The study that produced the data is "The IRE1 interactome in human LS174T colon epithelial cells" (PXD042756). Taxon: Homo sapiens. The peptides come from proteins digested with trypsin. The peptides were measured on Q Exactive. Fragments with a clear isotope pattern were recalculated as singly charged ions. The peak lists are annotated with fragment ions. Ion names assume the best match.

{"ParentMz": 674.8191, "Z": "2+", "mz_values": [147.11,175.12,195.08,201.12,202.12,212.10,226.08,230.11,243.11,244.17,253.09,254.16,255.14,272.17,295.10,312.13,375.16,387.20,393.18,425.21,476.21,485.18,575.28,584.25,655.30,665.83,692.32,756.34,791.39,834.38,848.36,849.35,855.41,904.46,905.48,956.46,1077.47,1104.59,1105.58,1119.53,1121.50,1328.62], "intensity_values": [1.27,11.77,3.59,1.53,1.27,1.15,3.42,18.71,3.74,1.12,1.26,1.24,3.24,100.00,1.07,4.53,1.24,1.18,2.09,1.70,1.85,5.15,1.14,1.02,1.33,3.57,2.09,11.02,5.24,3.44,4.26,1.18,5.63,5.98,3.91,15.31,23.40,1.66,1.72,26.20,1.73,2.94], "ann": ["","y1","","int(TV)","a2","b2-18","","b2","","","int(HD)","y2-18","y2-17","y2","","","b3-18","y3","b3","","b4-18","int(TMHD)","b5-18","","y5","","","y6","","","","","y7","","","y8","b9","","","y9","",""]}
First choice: TQYTVTMHDPR, very strong
Modified residues: none; Precursor mass error: -0.4 ppm; Intensity explained: 80%; Backbone bonds with an ion: 8 of 10; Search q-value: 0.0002; From protein: Serine/threonine-protein kinase/endoribonuclease IRE2 (ERN2, Q76MJ5); Position in protein: 162-172; Taxon: Homo sapiens; Measured neutral mass: 1347.624 Da; Order not shown by the fragments: T1-Q2, M7-H8